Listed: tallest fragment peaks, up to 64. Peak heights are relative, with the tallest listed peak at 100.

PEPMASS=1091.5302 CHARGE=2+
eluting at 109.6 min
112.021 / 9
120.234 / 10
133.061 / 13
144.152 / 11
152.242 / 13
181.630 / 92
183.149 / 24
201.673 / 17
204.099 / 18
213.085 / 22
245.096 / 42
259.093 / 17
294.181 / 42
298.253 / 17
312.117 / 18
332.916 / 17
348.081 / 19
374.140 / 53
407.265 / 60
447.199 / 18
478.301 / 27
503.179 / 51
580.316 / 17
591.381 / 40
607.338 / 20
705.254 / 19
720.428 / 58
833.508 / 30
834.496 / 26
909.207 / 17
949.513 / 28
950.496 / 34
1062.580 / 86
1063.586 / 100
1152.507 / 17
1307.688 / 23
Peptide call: IPPVLAELNDPM(ox)EEAETIAN
Reliability: 90%
Molecular formula: C94H152N22O35S | Precursor error: -2.4 ppm | Neutral mass: 2181.046 Da | Residues the ladder does not order: I1-V4, L5-A6, N9-D10, P11-I18
Peak labels: y1 at 133.061; a2 at 183.149; y2 at 204.099; internal-PPV at 294.181; internal-PM(ox)E at 374.140; b4 at 407.265; internal-PPVLA at 478.301; internal-PM(ox)EE at 503.179; b6 at 591.381; b7 at 720.428; b8 at 833.508; b10 at 1062.580; b10+i at 1063.586

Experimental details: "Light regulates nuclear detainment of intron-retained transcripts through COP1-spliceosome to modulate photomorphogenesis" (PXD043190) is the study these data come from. Taxon: Arabidopsis thaliana. Sample conditions: genotype: DCS2 overexpression (YFP tag); treatment: immunoprecipitation bait DCS2 (YFP tag). Protease used: trypsin. MS2 spectra: HCD, acquired on Orbitrap Fusion.